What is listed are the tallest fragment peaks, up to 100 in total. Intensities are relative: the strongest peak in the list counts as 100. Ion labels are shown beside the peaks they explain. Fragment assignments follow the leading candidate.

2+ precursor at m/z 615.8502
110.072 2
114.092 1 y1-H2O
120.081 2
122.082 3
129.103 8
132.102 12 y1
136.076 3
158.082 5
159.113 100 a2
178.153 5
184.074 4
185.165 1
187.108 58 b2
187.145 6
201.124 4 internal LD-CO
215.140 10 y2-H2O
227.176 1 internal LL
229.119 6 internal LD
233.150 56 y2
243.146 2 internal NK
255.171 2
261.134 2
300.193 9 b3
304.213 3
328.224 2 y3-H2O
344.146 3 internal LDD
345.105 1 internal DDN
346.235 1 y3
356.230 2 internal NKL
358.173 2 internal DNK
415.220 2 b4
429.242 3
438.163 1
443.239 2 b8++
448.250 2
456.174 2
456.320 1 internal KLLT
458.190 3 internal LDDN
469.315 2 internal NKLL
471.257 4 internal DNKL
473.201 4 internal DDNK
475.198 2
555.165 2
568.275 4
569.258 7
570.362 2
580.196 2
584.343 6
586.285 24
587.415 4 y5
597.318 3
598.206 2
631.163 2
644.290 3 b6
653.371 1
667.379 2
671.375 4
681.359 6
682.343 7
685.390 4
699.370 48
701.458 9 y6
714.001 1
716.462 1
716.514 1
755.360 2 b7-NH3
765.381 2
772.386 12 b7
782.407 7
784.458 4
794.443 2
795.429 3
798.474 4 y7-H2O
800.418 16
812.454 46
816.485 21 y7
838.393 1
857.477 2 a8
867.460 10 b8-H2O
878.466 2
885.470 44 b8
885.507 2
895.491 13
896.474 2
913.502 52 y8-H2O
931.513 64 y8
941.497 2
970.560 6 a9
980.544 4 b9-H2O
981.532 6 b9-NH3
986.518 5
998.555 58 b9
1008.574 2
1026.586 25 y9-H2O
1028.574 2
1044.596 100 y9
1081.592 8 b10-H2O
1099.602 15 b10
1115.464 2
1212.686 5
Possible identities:
1. SVLDDNKLLTL - almost certain
Share of listed intensity explained: 71%
Bonds covered: 9 of 10
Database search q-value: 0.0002
Organism: Homo sapiens
Order not fixed by the main ion series: S1-V2

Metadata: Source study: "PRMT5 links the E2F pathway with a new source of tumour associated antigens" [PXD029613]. Species: Homo sapiens. Conditions of this sample: strain: HCT116; material: colon cancer cells. The analysis was done without digesting the sample with a protease. The measurements were made on Orbitrap Fusion Lumos.